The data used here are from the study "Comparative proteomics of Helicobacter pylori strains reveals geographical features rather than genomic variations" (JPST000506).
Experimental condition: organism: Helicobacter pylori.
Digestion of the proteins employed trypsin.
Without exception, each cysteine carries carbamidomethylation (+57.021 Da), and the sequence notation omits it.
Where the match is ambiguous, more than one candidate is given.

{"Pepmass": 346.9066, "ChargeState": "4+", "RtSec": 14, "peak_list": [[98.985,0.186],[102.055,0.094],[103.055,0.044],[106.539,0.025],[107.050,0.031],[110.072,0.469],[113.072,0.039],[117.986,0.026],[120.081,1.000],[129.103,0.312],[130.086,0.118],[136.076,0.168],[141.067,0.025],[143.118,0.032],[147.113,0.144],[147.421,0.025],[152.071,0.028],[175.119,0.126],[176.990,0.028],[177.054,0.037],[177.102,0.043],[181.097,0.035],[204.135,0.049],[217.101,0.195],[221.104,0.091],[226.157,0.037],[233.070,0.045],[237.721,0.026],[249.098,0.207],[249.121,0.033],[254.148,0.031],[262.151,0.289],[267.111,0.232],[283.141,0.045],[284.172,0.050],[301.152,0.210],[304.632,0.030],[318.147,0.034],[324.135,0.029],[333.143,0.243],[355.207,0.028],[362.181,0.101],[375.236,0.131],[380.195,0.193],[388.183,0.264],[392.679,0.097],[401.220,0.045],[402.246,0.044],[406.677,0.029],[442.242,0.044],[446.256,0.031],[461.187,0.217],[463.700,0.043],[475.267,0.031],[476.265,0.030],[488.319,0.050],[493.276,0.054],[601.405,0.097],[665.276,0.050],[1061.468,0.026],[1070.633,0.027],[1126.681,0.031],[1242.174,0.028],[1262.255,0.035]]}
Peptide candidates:
  HEGHFGFNASN[-17.0265]GK, probability 75%
Assignments: 147.113 = y1, 204.135 = y2, 301.152 = y3, 388.183 = y4, 1061.468 = y10, 267.111 = b2, 324.135 = b3, 461.187 = b4, 304.632 = b5++, 665.276 = b6, 333.143 = b6++, 406.677 = b7++, 463.700 = b8++, 129.103 = y1-H2O, 130.086 = y1-NH3, 283.141 = y3-H2O, 249.098 = b2-H2O, 102.055 = imm(E), 110.072 = imm(H), 120.081 = imm(F)